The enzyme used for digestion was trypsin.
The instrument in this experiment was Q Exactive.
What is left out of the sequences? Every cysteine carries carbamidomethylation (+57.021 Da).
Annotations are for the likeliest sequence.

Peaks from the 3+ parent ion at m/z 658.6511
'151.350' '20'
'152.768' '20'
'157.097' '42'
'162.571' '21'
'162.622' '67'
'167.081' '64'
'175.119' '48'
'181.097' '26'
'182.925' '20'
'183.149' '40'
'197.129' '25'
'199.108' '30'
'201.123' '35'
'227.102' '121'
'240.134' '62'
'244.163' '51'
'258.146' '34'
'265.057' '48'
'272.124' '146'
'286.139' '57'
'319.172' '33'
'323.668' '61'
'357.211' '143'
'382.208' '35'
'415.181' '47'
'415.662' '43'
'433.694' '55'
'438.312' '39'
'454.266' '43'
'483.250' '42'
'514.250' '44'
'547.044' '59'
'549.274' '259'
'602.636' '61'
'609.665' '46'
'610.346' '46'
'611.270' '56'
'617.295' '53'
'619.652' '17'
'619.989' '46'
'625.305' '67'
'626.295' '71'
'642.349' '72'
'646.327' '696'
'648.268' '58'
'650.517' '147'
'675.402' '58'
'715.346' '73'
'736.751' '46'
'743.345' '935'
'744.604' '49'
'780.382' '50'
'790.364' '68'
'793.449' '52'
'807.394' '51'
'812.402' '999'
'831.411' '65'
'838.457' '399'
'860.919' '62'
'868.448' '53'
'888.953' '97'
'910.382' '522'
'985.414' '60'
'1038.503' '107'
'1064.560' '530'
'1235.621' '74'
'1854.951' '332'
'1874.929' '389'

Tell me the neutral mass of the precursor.
The calculation (m/z − 1.00728) × 3 returns 1972.931 Da.

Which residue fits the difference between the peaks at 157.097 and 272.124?
A gap of 115.027 fits aspartate (D), residue mass 115.027.

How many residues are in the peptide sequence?
A total of 17 residues.

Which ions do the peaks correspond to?
y1 +R 175.119, y4 +PNY 549.274, y5 +P 646.327, y5++ 323.668, y7 +PS[Phospho] 910.382, b2 +VG 157.097, b3 +D 272.124, b5 +IE 514.250, b6 +K 642.349, b8 +PV 838.457, b10 +PE 1064.560, y6-H3PO4 715.346, y7-H3PO4 812.402, y9-H3PO4 1038.503, y16-H3PO4++ 888.953, internal PV 197.129, internal PE-CO 199.108, internal PE 227.102, internal EK-H2O 240.134, internal EK 258.146, internal PS[Phospho] 265.057, internal GDI 286.139, internal GDIE 415.181, internal EKPV 454.266

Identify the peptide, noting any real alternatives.
#1 VGDIEKPVPEPS[Phospho]PPNYR (secure)